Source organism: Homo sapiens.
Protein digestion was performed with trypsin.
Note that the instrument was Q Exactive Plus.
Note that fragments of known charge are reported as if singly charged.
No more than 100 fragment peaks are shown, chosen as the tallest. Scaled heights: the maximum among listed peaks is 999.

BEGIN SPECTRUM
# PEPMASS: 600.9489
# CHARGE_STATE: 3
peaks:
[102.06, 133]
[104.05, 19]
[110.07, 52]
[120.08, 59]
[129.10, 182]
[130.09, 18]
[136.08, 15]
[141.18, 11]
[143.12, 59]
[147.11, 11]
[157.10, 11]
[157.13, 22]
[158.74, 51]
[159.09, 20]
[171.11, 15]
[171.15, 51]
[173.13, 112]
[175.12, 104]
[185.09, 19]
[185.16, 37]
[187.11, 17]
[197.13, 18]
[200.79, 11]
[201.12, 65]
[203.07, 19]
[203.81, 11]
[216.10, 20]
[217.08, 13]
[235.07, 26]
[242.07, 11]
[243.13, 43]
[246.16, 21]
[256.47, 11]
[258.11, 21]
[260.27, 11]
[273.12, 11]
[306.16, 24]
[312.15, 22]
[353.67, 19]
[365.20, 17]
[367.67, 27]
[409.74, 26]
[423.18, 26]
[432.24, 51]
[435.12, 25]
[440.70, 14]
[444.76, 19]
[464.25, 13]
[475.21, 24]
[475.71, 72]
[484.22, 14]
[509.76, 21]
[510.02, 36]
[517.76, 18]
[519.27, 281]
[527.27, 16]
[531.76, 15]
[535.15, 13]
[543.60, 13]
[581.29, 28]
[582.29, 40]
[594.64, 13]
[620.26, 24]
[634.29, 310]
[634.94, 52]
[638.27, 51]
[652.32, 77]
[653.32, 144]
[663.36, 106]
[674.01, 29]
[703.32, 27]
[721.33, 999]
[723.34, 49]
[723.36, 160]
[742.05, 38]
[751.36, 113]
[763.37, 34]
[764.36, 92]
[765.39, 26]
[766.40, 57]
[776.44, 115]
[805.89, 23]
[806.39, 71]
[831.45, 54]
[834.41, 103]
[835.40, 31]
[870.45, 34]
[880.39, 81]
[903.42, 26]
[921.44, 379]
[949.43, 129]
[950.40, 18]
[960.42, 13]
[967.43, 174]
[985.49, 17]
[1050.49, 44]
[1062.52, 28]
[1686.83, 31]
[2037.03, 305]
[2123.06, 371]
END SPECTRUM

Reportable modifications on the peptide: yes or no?
No, there is none to report.

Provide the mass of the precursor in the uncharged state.
That works out to 1799.825 Da: (m/z − 1.00728) × 3.

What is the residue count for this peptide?
16 residues in total.

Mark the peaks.
721.33: y6+, 921.44: y8+, 634.29: y5+, 519.27: y4+, 967.43: b9+, 723.36: a7+, 102.06: immonium E, 949.43: b9-H2O+, 751.36: b7+, 173.13: int. SL-CO, 175.12: y1+, 834.41: y7+, 880.39: b8+, 201.12: int. SL, 110.07: immonium H, 432.24: y3+, 638.27: b6+, 1050.49: y9+, 243.13: int. LE, 582.29: y10++, 703.32: y6-H2O+, 367.67: b7-NH3++, 423.18: b4+, 475.21: b9-H2O++, 620.26: b6-H2O+, 246.16: y2+, 159.09: immonium W, 216.10: int. SQ, 203.07: int. SD, 104.05: immonium M, 950.40: b9-NH3+, 484.22: b9++, 440.70: b8++, 217.08: int. ES

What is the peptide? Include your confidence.
GPMHSQLESLSDSWAR
ID confidence: almost certain